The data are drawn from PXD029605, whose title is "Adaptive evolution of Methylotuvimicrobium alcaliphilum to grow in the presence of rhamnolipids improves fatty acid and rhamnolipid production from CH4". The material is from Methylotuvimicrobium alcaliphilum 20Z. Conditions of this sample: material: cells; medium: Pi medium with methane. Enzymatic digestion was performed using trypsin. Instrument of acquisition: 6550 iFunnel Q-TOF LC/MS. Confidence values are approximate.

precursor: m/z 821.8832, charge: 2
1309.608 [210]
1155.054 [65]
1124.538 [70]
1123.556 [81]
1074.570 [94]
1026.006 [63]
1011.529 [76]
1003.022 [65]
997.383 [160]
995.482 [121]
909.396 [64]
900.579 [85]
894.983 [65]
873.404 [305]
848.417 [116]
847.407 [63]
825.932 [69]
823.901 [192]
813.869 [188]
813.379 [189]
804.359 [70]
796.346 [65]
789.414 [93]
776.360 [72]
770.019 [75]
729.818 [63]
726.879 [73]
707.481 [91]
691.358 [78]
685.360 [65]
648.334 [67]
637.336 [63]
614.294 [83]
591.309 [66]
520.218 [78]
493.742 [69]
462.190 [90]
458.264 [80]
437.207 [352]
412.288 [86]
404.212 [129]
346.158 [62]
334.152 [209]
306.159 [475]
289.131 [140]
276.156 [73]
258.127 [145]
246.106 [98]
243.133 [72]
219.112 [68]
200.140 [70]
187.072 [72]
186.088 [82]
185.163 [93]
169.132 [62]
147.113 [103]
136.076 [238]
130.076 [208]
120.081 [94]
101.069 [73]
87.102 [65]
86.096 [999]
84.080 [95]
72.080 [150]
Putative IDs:
#1 WFGEQFAEMIGAEK, almost certain, 99%
Mods: none
Error: +1.3 ppm
Matched intensity: 39%
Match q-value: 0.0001
Taxon: Methylotuvimicrobium alcaliphilum
Order not fixed by the main ion series: W1-F2, G3-E4, A7-E8, M9-I10, G11-A12
Fragment annotation:
m/z 147.11: y1
m/z 276.16: y2
m/z 404.21: y4
m/z 648.33: y6
m/z 848.42: y8
m/z 995.48: y9
m/z 1123.56: y10
m/z 1309.61: y12
m/z 334.15: b2
m/z 520.22: b4
m/z 306.16: a2
m/z 813.38: parent-NH3++
m/z 84.08: Imm-K-NH3
m/z 86.10: Imm-L/I
m/z 101.07: Imm-Q
m/z 120.08: Imm-F